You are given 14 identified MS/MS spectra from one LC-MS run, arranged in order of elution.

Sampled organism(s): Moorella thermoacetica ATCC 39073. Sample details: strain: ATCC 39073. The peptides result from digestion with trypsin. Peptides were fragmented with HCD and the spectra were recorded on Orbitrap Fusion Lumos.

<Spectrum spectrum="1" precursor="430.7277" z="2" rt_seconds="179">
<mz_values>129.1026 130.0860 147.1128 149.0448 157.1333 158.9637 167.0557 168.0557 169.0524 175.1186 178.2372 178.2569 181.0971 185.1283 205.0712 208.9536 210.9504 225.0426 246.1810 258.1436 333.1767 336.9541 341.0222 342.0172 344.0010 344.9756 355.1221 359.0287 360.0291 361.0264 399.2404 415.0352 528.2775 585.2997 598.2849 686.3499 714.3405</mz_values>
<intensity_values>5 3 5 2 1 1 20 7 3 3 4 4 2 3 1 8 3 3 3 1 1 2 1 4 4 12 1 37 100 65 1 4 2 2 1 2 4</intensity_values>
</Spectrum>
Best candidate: REIEGEK
Probability: 0.90
Peak identities: 147.1128 y(1) | 333.1767 y(3) | 528.2775 b(4) | 585.2997 b(5) | 714.3405 b(6) | 129.1026 y(1)-H2O | 130.0860 y(1)-NH3 | 258.1436 y(2)-H2O | 686.3499 a(6)

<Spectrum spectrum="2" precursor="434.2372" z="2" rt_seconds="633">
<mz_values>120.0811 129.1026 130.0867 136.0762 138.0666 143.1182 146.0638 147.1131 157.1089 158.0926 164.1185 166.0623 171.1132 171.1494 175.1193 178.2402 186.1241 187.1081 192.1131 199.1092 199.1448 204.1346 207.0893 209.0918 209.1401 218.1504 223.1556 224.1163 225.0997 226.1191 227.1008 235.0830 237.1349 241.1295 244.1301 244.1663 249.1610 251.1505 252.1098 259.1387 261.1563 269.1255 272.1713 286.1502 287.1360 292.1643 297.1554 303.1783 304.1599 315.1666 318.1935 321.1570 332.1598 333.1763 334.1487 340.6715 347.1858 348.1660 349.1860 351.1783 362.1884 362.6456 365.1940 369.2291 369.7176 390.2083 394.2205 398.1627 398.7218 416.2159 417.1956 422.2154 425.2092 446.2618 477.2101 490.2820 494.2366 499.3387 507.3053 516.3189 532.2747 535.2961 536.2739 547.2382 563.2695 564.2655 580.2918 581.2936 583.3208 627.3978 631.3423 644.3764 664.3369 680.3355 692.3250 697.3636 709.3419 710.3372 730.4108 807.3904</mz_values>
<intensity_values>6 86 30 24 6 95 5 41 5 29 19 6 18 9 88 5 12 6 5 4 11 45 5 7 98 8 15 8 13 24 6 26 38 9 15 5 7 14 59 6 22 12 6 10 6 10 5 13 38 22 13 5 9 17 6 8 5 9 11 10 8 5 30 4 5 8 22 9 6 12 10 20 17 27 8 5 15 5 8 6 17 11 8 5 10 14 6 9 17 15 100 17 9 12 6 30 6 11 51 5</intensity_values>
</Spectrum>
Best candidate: HVVVEER
Probability: 0.99
Peak identities: 175.1193 y(1) | 304.1599 y(2) | 532.2747 y(4) | 631.3423 y(5) | 730.4108 y(6) | 237.1349 b(2) | 347.1858 b(6)(2+) | 157.1089 y(1)-H2O | 158.0926 y(1)-NH3 | 286.1502 y(2)-H2O | 287.1360 y(2)-NH3 | 318.1935 b(3)-H2O | 209.1401 a(2)

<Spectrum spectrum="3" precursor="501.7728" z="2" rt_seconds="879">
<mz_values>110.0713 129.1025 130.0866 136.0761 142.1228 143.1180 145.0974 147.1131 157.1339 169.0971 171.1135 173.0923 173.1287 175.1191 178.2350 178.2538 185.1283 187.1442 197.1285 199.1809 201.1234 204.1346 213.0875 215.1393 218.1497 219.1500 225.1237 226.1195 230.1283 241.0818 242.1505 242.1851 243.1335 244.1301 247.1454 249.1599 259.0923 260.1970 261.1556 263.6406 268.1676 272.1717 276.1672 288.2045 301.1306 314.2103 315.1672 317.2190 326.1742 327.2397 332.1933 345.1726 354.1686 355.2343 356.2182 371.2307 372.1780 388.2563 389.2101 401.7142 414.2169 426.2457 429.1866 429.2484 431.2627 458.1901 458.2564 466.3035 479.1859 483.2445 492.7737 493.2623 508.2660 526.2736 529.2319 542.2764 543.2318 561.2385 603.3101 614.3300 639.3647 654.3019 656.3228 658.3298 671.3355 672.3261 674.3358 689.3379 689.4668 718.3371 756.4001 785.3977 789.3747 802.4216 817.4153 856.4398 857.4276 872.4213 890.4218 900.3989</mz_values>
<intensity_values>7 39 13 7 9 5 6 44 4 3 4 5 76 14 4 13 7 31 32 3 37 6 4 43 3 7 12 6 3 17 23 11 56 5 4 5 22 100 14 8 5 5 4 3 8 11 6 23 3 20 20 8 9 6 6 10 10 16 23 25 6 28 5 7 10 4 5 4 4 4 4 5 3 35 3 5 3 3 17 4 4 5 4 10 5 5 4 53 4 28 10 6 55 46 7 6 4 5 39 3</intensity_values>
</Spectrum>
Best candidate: SLIYHGANK
Probability: 0.99
Peak identities: 147.1131 y(1) | 261.1556 y(2) | 332.1933 y(3) | 526.2736 y(5) | 263.6406 y(5)(2+) | 689.3379 y(6) | 345.1726 y(6)(2+) | 802.4216 y(7) | 401.7142 y(7)(2+) | 458.2564 y(8)(2+) | 201.1234 b(2) | 314.2103 b(3) | 614.3300 b(5) | 856.4398 b(8) | 129.1025 y(1)-H2O | 130.0866 y(1)-NH3 | 244.1301 y(2)-NH3 | 315.1672 y(3)-NH3 | 785.3977 y(7)-NH3 | 173.1287 a(2) | 493.2623 parent-NH3(2+) | 414.2169 IYH internal | 429.1866 YHGA internal | 110.0713 imm H | 136.0761 imm Y

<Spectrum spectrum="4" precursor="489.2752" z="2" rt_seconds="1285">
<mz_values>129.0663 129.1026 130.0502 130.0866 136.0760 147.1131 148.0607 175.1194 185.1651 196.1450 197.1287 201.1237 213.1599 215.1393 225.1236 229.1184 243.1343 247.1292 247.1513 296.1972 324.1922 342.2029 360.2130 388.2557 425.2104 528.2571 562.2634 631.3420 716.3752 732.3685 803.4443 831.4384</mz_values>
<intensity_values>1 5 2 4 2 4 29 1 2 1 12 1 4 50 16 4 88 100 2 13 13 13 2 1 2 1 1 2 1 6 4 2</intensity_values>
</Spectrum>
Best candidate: FREELGVK
Probability: 0.90
Peak identities: 147.1131 y(1) | 562.2634 b(4) | 732.3685 b(6) | 831.4384 b(7) | 129.1026 y(1)-H2O | 130.0866 y(1)-NH3 | 803.4443 a(7)

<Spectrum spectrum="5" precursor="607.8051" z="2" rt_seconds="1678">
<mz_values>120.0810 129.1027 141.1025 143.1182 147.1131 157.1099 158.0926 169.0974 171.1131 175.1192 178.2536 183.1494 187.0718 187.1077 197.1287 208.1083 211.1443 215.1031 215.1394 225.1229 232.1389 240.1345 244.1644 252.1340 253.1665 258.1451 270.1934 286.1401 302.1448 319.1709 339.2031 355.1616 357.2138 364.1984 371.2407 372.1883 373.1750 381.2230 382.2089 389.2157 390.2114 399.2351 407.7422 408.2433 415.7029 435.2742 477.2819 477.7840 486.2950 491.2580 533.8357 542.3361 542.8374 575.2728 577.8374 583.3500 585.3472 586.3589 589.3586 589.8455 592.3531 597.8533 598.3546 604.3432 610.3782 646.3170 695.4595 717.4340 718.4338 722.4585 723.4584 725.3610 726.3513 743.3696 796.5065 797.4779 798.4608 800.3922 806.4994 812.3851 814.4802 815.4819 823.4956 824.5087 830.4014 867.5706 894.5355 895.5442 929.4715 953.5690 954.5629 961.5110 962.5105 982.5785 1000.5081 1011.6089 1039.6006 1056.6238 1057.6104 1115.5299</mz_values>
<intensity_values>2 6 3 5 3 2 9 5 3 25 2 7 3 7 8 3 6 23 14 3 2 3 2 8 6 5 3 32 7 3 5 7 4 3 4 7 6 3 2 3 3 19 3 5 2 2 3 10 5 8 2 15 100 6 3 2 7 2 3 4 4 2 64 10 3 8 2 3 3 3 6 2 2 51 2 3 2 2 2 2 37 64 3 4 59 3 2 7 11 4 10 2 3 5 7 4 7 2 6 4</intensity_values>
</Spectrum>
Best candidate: VDAVSPAGEVDR
Probability: 0.99
Peak identities: 175.1192 y(1) | 389.2157 y(3) | 646.3170 y(6) | 743.3696 y(7) | 372.1883 y(7)(2+) | 830.4014 y(8) | 415.7029 y(8)(2+) | 929.4715 y(9) | 1000.5081 y(10) | 1115.5299 y(11) | 215.1031 b(2) | 286.1401 b(3) | 157.1099 y(1)-H2O | 158.0926 y(1)-NH3 | 725.3610 y(7)-H2O | 812.3851 y(8)-H2O | 187.1077 a(2) | 258.1451 a(3) | 355.1616 PAGE internal | 373.1750 DAVS internal

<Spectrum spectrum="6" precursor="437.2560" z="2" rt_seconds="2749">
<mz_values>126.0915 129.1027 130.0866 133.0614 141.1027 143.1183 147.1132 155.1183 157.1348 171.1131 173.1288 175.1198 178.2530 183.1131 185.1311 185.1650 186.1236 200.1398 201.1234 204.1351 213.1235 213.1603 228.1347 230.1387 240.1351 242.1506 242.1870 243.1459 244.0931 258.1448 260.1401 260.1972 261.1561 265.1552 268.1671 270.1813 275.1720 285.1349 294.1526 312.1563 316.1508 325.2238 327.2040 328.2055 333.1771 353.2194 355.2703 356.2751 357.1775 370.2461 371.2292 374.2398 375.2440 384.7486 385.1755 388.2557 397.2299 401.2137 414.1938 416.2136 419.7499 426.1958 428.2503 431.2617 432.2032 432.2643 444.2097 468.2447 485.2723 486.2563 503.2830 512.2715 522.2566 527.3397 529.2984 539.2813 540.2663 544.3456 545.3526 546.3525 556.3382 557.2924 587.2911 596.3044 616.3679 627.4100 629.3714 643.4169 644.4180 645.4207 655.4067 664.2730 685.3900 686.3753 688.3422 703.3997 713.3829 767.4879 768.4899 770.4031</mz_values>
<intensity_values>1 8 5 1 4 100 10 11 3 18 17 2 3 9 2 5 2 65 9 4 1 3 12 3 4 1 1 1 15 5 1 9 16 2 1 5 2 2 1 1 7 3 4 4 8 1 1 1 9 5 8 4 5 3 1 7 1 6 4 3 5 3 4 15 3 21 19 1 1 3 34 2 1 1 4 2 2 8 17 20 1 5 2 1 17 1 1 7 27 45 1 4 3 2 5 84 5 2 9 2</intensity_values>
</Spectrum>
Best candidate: GLSLDQIK
Probability: 0.99
Peak identities: 147.1132 y(1) | 260.1972 y(2) | 388.2557 y(3) | 503.2830 y(4) | 616.3679 y(5) | 703.3997 y(6) | 171.1131 b(2) | 258.1448 b(3) | 371.2292 b(4) | 486.2563 b(5) | 129.1027 y(1)-H2O | 130.0866 y(1)-NH3 | 242.1870 y(2)-H2O | 370.2461 y(3)-H2O | 485.2723 y(4)-H2O | 685.3900 y(6)-H2O | 686.3753 y(6)-NH3 | 240.1351 b(3)-H2O | 353.2194 b(4)-H2O | 468.2447 b(5)-H2O | 596.3044 b(6)-H2O | 143.1183 a(2) | 428.2503 parent-H2O(2+) | 316.1508 SLD internal | 357.1775 LDQ internal | 444.2097 SLDQ internal
Probable second peptide in the scan: NIVIGLGGK [z=2] - 204.1351 y(2) | 228.1347 b(2) | 261.1561 y(3) | 327.2040 b(3) | 374.2398 y(4) | 431.2617 y(5) | 544.3456 y(6) | 643.4169 y(7)

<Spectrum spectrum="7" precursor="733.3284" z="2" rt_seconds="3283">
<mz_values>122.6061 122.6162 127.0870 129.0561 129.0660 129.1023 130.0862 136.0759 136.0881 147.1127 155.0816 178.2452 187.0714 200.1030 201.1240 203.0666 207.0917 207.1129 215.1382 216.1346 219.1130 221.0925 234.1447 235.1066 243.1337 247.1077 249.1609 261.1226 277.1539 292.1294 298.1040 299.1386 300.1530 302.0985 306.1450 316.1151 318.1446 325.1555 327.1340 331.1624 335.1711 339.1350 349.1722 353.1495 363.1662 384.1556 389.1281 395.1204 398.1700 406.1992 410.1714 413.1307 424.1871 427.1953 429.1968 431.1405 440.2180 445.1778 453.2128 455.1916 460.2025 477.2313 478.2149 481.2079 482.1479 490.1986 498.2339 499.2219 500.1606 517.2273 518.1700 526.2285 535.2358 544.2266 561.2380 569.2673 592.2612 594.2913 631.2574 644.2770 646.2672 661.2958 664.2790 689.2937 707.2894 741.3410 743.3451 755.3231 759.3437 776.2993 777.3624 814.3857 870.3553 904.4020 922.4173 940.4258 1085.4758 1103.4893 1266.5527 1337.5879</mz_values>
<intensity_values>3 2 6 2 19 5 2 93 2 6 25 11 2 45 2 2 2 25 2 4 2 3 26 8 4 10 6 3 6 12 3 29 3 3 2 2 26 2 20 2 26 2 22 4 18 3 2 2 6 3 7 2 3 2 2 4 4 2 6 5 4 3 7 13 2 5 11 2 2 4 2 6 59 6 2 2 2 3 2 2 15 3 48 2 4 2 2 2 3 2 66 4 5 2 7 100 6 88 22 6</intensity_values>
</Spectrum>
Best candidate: GAAYYYLEGEDSK
Probability: 0.99
Peak identities: 147.1127 y(1) | 234.1447 y(2) | 349.1722 y(3) | 478.2149 y(4) | 535.2358 y(5) | 664.2790 y(6) | 777.3624 y(7) | 940.4258 y(8) | 1103.4893 y(9) | 1266.5527 y(10) | 1337.5879 y(11) | 129.0660 b(2) | 200.1030 b(3) | 363.1662 b(4) | 526.2285 b(5) | 689.2937 b(6) | 129.1023 y(1)-H2O | 130.0862 y(1)-NH3 | 216.1346 y(2)-H2O | 331.1624 y(3)-H2O | 460.2025 y(4)-H2O | 517.2273 y(5)-H2O | 646.2672 y(6)-H2O | 922.4173 y(8)-H2O | 1085.4758 y(9)-H2O | 335.1711 a(4) | 498.2339 a(5) | 661.2958 a(6) | 187.0714 EG internal | 203.0666 DS internal | 207.1129 AY-CO internal | 215.1382 LE-CO internal | 235.1066 AY internal | 243.1337 LE internal | 249.1609 YL-CO internal | 277.1539 YL internal | 298.1040 EGE-H2O internal | 299.1386 YY-CO internal | 300.1530 LEG internal | 302.0985 GED internal | 306.1450 AAY internal | 316.1151 EGE internal | 327.1340 YY internal | 389.1281 GEDS internal | 398.1700 AYY internal | 406.1992 YLE internal | 429.1968 LEGE internal | 431.1405 EGED internal | 440.2180 YYL internal | 490.1986 YYY internal | 561.2380 AYYY internal | 136.0759 imm Y

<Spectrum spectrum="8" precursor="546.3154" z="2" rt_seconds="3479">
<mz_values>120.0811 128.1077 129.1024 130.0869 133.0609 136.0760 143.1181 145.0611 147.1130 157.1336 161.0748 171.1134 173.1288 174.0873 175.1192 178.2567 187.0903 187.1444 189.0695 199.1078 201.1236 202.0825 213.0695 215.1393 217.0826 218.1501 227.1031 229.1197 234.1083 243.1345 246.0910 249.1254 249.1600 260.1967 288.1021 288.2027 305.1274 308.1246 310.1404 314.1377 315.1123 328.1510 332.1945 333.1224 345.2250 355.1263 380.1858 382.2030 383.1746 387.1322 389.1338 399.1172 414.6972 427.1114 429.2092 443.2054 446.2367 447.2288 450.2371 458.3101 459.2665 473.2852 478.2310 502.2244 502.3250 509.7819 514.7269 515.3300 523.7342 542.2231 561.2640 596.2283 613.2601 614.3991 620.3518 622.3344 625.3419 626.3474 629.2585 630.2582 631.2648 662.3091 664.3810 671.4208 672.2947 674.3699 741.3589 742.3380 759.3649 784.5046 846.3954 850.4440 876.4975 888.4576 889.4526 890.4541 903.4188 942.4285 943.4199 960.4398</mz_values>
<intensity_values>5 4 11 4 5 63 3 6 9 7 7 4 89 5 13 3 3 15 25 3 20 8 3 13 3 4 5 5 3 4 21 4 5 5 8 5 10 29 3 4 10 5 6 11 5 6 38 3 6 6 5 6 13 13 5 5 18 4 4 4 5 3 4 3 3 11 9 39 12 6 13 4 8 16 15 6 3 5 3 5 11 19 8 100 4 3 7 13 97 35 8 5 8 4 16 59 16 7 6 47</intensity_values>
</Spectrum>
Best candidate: SGYLGVGIVAR
Probability: 0.99
Peak identities: 175.1192 y(1) | 345.2250 y(3) | 458.3101 y(4) | 515.3300 y(5) | 614.3991 y(6) | 671.4208 y(7) | 784.5046 y(8) | 145.0611 b(2) | 308.1246 b(3) | 478.2310 b(5) | 450.2371 a(5) | 136.0760 imm Y

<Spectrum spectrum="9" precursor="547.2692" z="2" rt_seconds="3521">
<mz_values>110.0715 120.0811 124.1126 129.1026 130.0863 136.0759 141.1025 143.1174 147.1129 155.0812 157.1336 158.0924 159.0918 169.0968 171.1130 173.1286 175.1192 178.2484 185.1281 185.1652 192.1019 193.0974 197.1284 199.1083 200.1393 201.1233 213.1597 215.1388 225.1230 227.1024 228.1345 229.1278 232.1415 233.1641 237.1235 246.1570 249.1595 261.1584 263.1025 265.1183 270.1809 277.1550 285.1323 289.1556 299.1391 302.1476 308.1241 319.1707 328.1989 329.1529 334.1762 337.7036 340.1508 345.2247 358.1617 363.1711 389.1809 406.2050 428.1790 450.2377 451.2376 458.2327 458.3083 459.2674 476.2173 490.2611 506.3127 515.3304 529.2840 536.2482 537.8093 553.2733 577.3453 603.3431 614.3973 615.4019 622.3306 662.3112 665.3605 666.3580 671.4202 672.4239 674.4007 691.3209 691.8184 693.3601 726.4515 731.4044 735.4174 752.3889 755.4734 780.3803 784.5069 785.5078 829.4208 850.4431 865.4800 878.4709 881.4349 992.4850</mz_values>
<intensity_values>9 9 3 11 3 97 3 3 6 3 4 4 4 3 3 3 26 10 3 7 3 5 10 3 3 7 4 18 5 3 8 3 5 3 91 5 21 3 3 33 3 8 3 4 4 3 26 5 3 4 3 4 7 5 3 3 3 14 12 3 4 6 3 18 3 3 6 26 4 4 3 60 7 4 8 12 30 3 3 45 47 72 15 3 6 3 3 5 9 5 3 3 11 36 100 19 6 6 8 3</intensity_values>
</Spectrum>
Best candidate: TYYIFSSGR
Probability: 0.99
Peak identities: 175.1192 y(1) | 232.1415 y(2) | 319.1707 y(3) | 406.2050 y(4) | 553.2733 y(5) | 666.3580 y(6) | 829.4208 y(7) | 992.4850 y(8) | 265.1183 b(2) | 428.1790 b(3) | 158.0924 y(1)-NH3 | 302.1476 y(3)-NH3 | 389.1809 y(4)-NH3 | 536.2482 y(5)-NH3 | 237.1235 a(2) | 233.1641 IF-CO internal | 249.1595 YI-CO internal | 261.1584 IF internal | 277.1550 YI internal | 120.0811 imm F | 136.0759 imm Y
Probable second peptide in the scan: SGYLGVGIVAR [z=2] - 246.1570 y(2) | 308.1241 b(3) | 345.2247 y(3) | 458.3083 y(4) | 515.3304 y(5) | 614.3973 y(6) | 671.4202 y(7) | 784.5069 y(8)

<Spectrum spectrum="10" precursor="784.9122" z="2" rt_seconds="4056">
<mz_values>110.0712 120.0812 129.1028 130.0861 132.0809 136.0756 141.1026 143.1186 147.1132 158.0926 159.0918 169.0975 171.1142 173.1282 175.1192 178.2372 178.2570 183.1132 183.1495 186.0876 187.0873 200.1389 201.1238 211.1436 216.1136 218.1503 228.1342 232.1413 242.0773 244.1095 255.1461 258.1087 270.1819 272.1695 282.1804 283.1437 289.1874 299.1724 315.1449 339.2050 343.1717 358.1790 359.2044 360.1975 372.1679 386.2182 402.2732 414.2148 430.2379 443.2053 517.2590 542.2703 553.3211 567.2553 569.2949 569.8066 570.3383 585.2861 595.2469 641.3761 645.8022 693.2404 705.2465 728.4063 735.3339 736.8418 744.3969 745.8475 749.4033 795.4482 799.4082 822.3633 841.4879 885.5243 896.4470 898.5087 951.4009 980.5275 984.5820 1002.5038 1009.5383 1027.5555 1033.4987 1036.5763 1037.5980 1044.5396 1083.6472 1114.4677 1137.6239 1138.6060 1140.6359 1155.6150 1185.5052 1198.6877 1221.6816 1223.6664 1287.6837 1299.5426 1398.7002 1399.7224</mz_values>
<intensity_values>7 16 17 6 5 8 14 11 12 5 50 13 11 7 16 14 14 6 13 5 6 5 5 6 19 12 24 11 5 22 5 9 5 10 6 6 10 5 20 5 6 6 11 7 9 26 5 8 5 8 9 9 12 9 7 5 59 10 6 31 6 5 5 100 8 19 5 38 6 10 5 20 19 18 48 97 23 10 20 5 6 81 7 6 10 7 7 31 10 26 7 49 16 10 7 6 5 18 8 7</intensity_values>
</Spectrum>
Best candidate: VAGWQEGISAPLQGR
Probability: 0.99
Peak identities: 175.1192 y(1) | 232.1413 y(2) | 360.1975 y(3) | 570.3383 y(5) | 641.3761 y(6) | 728.4063 y(7) | 841.4879 y(8) | 898.5087 y(9) | 1027.5555 y(10) | 1155.6150 y(11) | 1398.7002 y(13) | 171.1142 b(2) | 228.1342 b(3) | 414.2148 b(4) | 542.2703 b(5) | 158.0926 y(1)-NH3 | 343.1717 y(3)-NH3 | 1009.5383 y(10)-H2O | 1138.6060 y(11)-NH3 | 569.8066 y(11)-NH3(2+) | 143.1186 a(2) | 200.1389 a(3) | 386.2182 a(4) | 141.1026 AP-CO internal | 169.0975 AP internal | 173.1282 IS-CO internal | 183.1132 IS-H2O internal | 183.1495 PL-CO internal | 186.0876 QG internal | 201.1238 IS internal | 211.1436 PL internal | 216.1136 GW-CO internal | 244.1095 GW internal | 258.1087 QE internal | 282.1804 APL internal | 299.1724 LQG internal | 315.1449 WQ internal | 339.2050 PLQ internal | 372.1679 GWQ internal | 443.2053 AGWQ internal | 159.0918 imm W

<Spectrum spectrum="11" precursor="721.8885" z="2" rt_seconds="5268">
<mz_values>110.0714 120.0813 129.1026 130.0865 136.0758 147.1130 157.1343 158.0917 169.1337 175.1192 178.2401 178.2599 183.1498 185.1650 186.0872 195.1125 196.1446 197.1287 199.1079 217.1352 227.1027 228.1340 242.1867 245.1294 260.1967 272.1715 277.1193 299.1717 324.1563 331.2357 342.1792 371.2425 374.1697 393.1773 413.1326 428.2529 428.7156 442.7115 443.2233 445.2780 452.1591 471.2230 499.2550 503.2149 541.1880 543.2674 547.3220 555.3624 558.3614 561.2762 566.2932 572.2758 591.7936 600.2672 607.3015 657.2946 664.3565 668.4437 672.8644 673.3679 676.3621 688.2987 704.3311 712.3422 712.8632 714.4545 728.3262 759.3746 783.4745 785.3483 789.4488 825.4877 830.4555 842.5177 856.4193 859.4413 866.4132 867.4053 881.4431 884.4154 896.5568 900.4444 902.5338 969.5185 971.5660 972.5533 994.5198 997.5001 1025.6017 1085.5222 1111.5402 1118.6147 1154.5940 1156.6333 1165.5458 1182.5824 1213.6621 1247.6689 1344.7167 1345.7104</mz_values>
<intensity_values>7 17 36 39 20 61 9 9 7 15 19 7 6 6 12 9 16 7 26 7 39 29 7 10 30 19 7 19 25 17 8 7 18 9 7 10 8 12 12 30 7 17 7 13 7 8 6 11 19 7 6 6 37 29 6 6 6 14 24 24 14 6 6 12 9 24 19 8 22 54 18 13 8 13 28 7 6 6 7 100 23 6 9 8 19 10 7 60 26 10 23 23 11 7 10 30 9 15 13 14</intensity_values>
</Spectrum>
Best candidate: AGTGMEIDIALVPR
Probability: 0.90
Peak identities: 175.1192 y(1) | 272.1715 y(2) | 371.2425 y(3) | 555.3624 y(5) | 668.4437 y(6) | 783.4745 y(7) | 896.5568 y(8) | 1025.6017 y(9) | 1156.6333 y(10) | 1213.6621 y(11) | 158.0917 y(1)-NH3

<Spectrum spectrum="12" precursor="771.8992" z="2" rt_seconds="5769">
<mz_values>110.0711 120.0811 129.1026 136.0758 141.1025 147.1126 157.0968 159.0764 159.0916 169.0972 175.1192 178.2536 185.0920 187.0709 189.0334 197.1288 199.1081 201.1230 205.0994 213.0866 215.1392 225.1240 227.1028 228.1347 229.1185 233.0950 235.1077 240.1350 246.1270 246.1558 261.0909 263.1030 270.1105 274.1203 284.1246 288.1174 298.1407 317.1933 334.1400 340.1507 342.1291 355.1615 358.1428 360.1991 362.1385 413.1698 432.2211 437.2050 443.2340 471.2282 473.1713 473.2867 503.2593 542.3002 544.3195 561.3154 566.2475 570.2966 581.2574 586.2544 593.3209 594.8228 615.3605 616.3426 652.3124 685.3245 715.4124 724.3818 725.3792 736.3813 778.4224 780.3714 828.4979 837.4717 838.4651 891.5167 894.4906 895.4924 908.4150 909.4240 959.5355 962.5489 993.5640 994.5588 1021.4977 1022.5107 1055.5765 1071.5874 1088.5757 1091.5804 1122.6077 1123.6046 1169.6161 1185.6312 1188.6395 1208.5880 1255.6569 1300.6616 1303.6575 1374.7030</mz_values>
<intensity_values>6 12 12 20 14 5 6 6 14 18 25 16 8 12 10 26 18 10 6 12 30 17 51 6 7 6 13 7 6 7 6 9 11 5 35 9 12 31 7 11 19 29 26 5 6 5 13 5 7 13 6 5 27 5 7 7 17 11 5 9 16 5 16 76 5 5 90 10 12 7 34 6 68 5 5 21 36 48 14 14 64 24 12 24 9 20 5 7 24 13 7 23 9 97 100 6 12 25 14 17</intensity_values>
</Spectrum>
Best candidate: APADPEALYAALAGGR
Probability: 0.99
Peak identities: 175.1192 y(1) | 360.1991 y(4) | 473.2867 y(5) | 544.3195 y(6) | 615.3605 y(7) | 778.4224 y(8) | 962.5489 y(10) | 1091.5804 y(11) | 1188.6395 y(12) | 594.8228 y(12)(2+) | 1303.6575 y(13) | 1374.7030 y(14) | 736.3813 y(15)(2+) | 169.0972 b(2) | 240.1350 b(3) | 355.1615 b(4) | 581.2574 b(6) | 141.1025 a(2) | 284.1246 PAD internal | 298.1407 PEA internal | 342.1291 DPE internal | 413.1698 ADPE internal | 136.0758 imm Y
Probable second peptide in the scan: ELDPEMLVIADAAR [z=2] - 246.1558 y(2) | 317.1933 y(3) | 432.2211 y(4) | 503.2593 y(5) | 616.3426 y(6) | 715.4124 y(7) | 828.4979 y(8) | 959.5355 y(9) | 1088.5757 y(10) | 1185.6312 y(11) | 1300.6616 y(12)

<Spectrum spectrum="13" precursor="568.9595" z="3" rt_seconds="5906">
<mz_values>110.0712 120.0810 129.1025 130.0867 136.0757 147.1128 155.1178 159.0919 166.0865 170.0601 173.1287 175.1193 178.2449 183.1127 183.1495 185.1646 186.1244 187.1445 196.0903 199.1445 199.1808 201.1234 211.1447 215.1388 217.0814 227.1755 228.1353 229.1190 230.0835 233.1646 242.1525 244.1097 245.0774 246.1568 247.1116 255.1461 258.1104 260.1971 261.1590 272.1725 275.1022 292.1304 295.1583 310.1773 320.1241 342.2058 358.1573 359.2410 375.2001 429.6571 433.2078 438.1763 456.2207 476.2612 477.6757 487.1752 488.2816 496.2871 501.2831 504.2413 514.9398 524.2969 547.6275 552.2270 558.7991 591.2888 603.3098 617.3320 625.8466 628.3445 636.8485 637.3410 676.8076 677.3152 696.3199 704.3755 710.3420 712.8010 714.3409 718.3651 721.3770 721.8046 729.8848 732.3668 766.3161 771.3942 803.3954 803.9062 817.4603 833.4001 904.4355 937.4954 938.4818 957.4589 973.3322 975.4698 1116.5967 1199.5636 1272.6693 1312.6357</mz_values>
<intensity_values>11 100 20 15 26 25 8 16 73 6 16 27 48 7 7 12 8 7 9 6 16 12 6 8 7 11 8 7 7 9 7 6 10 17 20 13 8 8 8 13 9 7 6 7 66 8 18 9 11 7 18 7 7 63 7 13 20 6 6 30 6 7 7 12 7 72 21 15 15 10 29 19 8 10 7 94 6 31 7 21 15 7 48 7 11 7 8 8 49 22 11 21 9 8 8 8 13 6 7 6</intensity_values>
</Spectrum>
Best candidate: VM(+15.99)WGVDDEIRDLLK
Probability: 0.90
Peak identities: 147.1128 y(1) | 260.1971 y(2) | 187.1445 y(3)(2+) | 501.2831 y(8)(2+) | 1116.5967 y(9) | 558.7991 y(9)(2+) | 636.8485 y(11)(2+) | 729.8848 y(12)(2+) | 803.3954 y(13)(2+) | 247.1116 b(2) | 129.1025 y(1)-H2O | 130.0867 y(1)-NH3 | 721.3770 y(12)-NH3(2+) | 183.1127 b(2)-CH4SO | 1199.5636 b(10)-H2O | 714.3409 b(12)-H2O(2+) | 547.6275 parent-CH4SO(3+) | 159.0919 imm W
Probable second peptide in the scan: DGFLLDGFPR [z=2] - 175.1193 y(1) | 272.1725 y(2) | 320.1241 b(3) | 433.2078 b(4) | 476.2612 y(4) | 591.2888 y(5) | 704.3755 y(6) | 817.4603 y(7)

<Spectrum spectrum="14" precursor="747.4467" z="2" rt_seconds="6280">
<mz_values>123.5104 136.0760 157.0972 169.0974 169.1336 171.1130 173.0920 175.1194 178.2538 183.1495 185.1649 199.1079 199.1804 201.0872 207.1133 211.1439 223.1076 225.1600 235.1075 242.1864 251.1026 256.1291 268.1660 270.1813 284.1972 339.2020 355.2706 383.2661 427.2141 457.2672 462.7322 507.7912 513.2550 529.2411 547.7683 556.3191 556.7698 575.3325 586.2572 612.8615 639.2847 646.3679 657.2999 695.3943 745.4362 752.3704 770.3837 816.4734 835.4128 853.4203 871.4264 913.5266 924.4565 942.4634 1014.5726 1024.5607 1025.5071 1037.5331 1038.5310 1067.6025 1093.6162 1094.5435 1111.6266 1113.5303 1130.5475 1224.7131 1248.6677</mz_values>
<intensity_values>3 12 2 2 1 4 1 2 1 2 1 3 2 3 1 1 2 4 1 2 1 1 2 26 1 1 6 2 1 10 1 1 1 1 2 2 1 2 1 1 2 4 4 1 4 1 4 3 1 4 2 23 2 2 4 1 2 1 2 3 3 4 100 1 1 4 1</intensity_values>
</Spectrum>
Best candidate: VGIIPTPAVAWLTR
Probability: 0.99
Peak identities: 175.1194 y(1) | 575.3325 y(4) | 646.3679 y(5) | 745.4362 y(6) | 816.4734 y(7) | 913.5266 y(8) | 457.2672 y(8)(2+) | 1014.5726 y(9) | 507.7912 y(9)(2+) | 1111.6266 y(10) | 556.3191 y(10)(2+) | 1224.7131 y(11) | 612.8615 y(11)(2+) | 157.0972 b(2) | 270.1813 b(3) | 383.2661 b(4) | 1093.6162 y(10)-H2O | 242.1864 a(3) | 355.2706 a(4) | 169.0974 PA internal | 171.1130 GI internal | 183.1495 IP-CO internal | 199.1079 PT internal | 211.1439 IP internal | 268.1660 PAV internal | 284.1972 GII internal | 339.2020 PAVA internal